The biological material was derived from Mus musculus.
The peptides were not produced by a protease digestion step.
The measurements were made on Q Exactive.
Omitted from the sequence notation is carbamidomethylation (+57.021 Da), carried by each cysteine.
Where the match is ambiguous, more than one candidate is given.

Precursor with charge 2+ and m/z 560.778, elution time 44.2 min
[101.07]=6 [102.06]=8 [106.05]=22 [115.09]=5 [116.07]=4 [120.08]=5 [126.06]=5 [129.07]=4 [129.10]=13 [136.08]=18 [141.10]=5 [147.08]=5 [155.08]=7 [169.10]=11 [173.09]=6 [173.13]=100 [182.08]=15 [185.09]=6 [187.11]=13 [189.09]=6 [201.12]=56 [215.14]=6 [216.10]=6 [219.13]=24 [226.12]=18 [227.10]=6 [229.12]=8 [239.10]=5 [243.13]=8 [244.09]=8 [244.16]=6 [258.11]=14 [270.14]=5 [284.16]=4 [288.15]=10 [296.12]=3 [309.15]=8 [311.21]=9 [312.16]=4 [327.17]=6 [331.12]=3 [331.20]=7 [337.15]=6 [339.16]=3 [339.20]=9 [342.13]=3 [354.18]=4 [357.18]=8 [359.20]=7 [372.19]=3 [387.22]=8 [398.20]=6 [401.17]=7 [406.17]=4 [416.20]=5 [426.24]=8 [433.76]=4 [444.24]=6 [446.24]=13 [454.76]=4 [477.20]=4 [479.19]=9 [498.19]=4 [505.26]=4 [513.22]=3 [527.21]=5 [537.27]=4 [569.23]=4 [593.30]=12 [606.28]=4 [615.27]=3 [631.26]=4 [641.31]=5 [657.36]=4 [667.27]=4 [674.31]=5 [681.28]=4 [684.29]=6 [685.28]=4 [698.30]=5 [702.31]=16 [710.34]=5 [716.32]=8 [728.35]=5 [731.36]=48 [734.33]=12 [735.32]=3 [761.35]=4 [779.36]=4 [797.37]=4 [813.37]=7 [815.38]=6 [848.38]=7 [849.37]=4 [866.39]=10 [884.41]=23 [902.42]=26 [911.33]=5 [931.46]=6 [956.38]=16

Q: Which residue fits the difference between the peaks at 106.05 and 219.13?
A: The distance between the peaks is 113.08, which fits the residue mass of leucine or isoleucine (L/I), 113.08.

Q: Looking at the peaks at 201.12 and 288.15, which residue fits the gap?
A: The residue matching the gap of 87.03 is serine (S), residue mass 87.03.

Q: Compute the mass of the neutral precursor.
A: 1119.541 Da, the result of (m/z minus 1.00728) times 2.

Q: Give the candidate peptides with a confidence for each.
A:
1. SLSSSSQGPALS: near certain, 99%

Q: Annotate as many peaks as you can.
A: 101.07 Q immonium, 106.05 y1, 173.13 a2, 201.12 b2, 219.13 y2, 226.12 int. GPA, 270.14 b3-H2O, 288.15 b3, 339.20 int. GPAL, 354.18 int. QGPA, 357.18 b4-H2O, 387.22 y4, 444.24 y5, 716.32 b8-H2O, 728.35 y8-H2O, 734.33 b8, 813.37 b9-H2O, 815.38 y9-H2O, 884.41 b10-H2O, 902.42 b10

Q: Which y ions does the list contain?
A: y1, y2, y4 and y5.

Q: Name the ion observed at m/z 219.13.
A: Peak at m/z 219.13, assigned y2: the last 2 residues (LS), charge 1+.